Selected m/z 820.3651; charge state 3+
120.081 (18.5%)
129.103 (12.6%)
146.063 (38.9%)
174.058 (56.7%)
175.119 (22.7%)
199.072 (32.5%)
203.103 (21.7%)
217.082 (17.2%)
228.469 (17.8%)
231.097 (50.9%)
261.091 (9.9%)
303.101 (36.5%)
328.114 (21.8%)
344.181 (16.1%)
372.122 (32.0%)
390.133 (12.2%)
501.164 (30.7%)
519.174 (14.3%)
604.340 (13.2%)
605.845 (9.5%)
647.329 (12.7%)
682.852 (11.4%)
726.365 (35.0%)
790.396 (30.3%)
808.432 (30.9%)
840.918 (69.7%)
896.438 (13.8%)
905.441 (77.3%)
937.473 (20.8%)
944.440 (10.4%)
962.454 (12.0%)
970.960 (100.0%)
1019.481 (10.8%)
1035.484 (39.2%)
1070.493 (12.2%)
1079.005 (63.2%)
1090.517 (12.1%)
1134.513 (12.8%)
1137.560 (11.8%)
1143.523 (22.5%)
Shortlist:
#1 [+42.0106]-MESEMETQSARAEEGFTQVTR (almost certain)
PTMs: acetylation on the N-terminus; Theoretical neutral mass: 2458.0741 Da; Precursor error: -0.2 ppm; Matched intensity: 90%; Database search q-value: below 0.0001; Source protein: RNA-binding protein PNO1 (PNO1, Q9NRX1); Order not shown by the fragments: A12-E13, G15-F16, T17-T20
Peak annotations:
  175.119 y1
  604.340 y5
  808.432 y7
  937.473 y8
  1137.560 y10
  647.329 y11^2
  682.852 y12^2
  726.365 y13^2
  790.396 y14^2
  840.918 y15^2
  905.441 y16^2
  970.960 y17^2
  1035.484 y18^2
  1079.005 y19^2
  1143.523 y20^2
  174.058 b1
  303.101 b2
  390.133 b3
  519.174 b4
  896.438 y16-H2O^2
  962.454 y17-NH3^2
  1070.493 y19-NH3^2
  1134.513 y20-H2O^2
  372.122 b3-H2O
  501.164 b4-H2O
  146.063 a1
  199.072 int. ES-H2O
  203.103 int. ET-CO
  217.082 int. ES
  231.097 int. ET
  261.091 int. EM
  120.081 imm(F)

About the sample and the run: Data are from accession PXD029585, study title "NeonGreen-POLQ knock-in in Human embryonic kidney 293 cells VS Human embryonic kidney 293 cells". organism=Homo sapiens. The sample: strain: HEK-293T; material: nuclear extract; extract: mNeonGreen-Trap immunoprecipitation. The proteins had been digested by trypsin. The spectra come from Orbitrap Exploris 480, and fragmentation was by HCD.